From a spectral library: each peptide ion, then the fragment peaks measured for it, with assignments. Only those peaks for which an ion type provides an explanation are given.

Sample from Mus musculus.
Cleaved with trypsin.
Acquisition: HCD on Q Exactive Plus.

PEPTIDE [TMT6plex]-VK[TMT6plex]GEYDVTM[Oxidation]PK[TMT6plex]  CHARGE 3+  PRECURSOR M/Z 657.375
136.075 15 imm(Y)
230.169 90 cleaved tag
237.168 5 y2²⁺
301.243 18 a1
329.237 17 b1
376.274 34 y1
436.782 21 b4²⁺
473.327 54 y2
556.363 18 y3-CH4SO
575.827 84 b6²⁺
625.360 13 b7²⁺
636.044 60 p-CH4SO³⁺
636.378 100 p-CH4SO³⁺+i
666.881 8 b8-H2O²⁺
675.885 8 b8²⁺
756.478 8 y5-CH4SO
1150.646 7 b6
Confidence: high

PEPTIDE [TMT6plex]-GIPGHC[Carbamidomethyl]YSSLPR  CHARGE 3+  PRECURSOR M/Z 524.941
110.071 100 imm(H)
112.087 2 imm(R-NH3)
133.042 13 imm(C(cam))
136.075 4 imm(Y)
158.092 3 y1-NH3
175.118 9 y1
230.169 9 cleaved tag
255.144 22 y2-NH3
272.170 10 y2
287.190 12 b1
292.139 1 internal PGH
296.105 7 internal C[Carbamidomethyl]Y-CO
298.095 3 internal HC[Carbamidomethyl]
324.100 4 internal C[Carbamidomethyl]Y
346.206 11 b5²⁺
368.227 1 y3-NH3
372.279 15 a2
385.254 2 y3
400.274 36 b2
411.132 2 internal C[Carbamidomethyl]YS
426.221 5 b6²⁺
472.286 5 y4
497.326 4 b3
510.238 2 y8²⁺
554.347 56 b4
559.317 17 y5
587.273 1 y10²⁺
663.412 4 a5
691.406 5 b5
704.366 1 y6-H2O
722.379 21 y6
865.386 1 y7-NH3
882.409 21 y7
1076.487 1 y9
Confidence: high

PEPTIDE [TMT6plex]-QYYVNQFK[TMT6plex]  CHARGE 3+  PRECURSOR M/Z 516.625
101.071 7 imm(Q)
120.081 39 imm(F)
136.075 79 imm(Y)
230.169 87 cleaved tag
243.108 4 internal NQ
330.234 8 a1
358.228 44 b1
376.274 100 y1
493.297 11 a2
521.290 68 b2
523.342 36 y2
634.373 5 y3-NH3
651.402 9 y3
656.356 10 a3
684.353 42 b3
748.416 5 y4-NH3
783.421 8 b4
897.459 5 b5
Confidence: high

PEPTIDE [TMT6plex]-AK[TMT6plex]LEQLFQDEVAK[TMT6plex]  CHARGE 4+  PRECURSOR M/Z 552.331
101.071 24 imm(Q)
102.055 12 imm(E)
120.081 62 imm(F)
143.117 9 internal VA-CO
171.112 5 internal VA
201.123 3 internal EV-CO
217.081 4 internal DE-CO
227.065 8 internal DE-H2O
229.117 4 internal EV
230.169 31 cleaved tag
242.149 4 internal QL
244.092 8 internal QD
245.076 9 internal DE
276.133 7 internal FQ
329.734 5 b2²⁺
376.274 68 y1
386.277 8 b3²⁺
391.160 4 internal FQD
447.311 90 y2
450.798 35 b4²⁺
514.827 100 b5²⁺
546.380 23 y3
571.369 76 b6²⁺
644.903 28 b7²⁺
675.423 6 y4
708.931 11 b8²⁺
766.444 26 b9²⁺
790.447 8 y5
830.964 7 b10²⁺
1028.645 4 b5
Confidence: high

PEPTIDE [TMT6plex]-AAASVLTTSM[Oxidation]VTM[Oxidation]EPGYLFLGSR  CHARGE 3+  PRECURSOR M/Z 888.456
120.081 11 imm(F)
136.075 19 imm(Y)
155.081 14 internal PG
158.092 9 y1-NH3
175.118 26 y1
230.169 70 cleaved tag
235.074 14 internal SM[Oxidation]
249.089 21 internal TM[Oxidation]
277.084 11 internal M[Oxidation]E
301.207 12 b1
318.144 22 internal PGY
319.171 35 y3
378.131 12 internal TM[Oxidation]E
431.227 8 internal PGYL
432.255 21 y4
443.280 21 b3
512.302 12 b4-H2O
530.312 56 b4
579.325 25 y5
601.385 14 a5
611.369 18 b5-H2O
629.380 100 b5
692.408 16 y6
742.463 78 b6
825.501 12 b7-H2O
843.511 29 b7
912.490 9 y8
926.546 13 b8-H2O
1009.542 96 y9
1013.578 14 b9-H2O
1138.586 17 y10
1221.620 14 y11-CH4SO
1322.671 18 y12-CH4SO
Confidence: high

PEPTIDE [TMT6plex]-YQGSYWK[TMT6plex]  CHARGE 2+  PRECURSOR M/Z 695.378
101.071 4 imm(Q)
136.075 11 imm(Y)
159.091 4 imm(W)
230.169 100 cleaved tag
365.237 11 a1
376.274 30 y1
393.231 17 b1
521.290 9 b2
562.352 9 y2
637.349 5 a4
665.341 9 b4
725.411 4 y3
800.407 5 a5
828.404 8 b5
869.467 7 y5
997.527 5 y6
Confidence: high